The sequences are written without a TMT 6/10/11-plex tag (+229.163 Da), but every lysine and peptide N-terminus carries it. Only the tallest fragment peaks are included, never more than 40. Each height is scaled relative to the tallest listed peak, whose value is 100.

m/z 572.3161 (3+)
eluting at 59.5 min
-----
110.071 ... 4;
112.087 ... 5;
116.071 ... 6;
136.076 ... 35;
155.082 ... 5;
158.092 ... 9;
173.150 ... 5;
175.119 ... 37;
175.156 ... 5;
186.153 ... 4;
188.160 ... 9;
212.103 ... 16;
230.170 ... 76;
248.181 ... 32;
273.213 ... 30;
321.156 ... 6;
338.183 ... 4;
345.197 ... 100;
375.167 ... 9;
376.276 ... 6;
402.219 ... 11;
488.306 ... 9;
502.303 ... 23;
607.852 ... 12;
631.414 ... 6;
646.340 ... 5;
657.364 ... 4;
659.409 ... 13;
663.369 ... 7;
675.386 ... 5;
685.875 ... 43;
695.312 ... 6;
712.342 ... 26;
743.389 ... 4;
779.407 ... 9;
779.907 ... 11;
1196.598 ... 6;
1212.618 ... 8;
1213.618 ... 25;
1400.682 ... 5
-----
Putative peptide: N[Deamidated]GPFKPNYYR, 0.99
Elemental formula: C75[13C]8H121N17[15N]2O20 | Calculated monoisotopic mass: 1713.9244 Da | Precursor mass error: +1.2 ppm
Fragment annotation: 175.119 = y1, 338.183 = y2, 712.342 = y5, 657.364 = y8(2+), 685.875 = y9(2+), 345.197 = b1, 402.219 = b2, 646.340 = b4, 502.303 = b5(2+), 607.852 = b7(2+), 158.092 = y1-NH3, 321.156 = y2-NH3, 695.312 = y5-NH3, 155.082 = int(GP), 212.103 = int(PN), 375.167 = int(PNY), 659.409 = int(GPFK), 112.087 = immonium R-NH3, 136.076 = immonium Y, 230.170 = tag ion

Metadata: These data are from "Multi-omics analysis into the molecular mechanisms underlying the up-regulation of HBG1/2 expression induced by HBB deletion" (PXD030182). Species: Homo sapiens. Digestion enzyme: trypsin. Spectra were recorded on LTQ Orbitrap using HCD fragmentation.